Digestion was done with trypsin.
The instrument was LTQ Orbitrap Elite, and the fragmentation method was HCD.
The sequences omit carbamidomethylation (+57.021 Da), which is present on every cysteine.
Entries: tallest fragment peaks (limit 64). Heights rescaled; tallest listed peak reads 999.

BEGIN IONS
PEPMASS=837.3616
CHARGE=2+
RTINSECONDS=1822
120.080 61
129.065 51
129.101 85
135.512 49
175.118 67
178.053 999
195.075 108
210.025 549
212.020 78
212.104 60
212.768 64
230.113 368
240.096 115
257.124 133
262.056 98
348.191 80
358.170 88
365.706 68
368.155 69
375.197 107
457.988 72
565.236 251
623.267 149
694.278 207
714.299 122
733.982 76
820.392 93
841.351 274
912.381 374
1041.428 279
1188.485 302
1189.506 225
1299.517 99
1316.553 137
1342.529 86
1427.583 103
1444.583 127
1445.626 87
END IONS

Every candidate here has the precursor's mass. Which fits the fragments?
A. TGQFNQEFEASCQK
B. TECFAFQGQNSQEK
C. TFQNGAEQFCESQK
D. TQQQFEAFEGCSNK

D, peptide TQQQFEAFEGCSNK.

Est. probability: 99%
Ion assignments:
  120.080 immonium F
  129.101 y1-H2O
  212.104 b2-H2O
  230.113 b2
  257.124 int(QQ)
  348.191 y3
  358.170 b3
  565.236 y5
  694.278 y6
  714.299 y12-NH3++
  841.351 y7
  912.381 y8
  1041.428 y9
  1188.485 y10
  1299.517 y11-NH3
  1316.553 y11
  1427.583 y12-NH3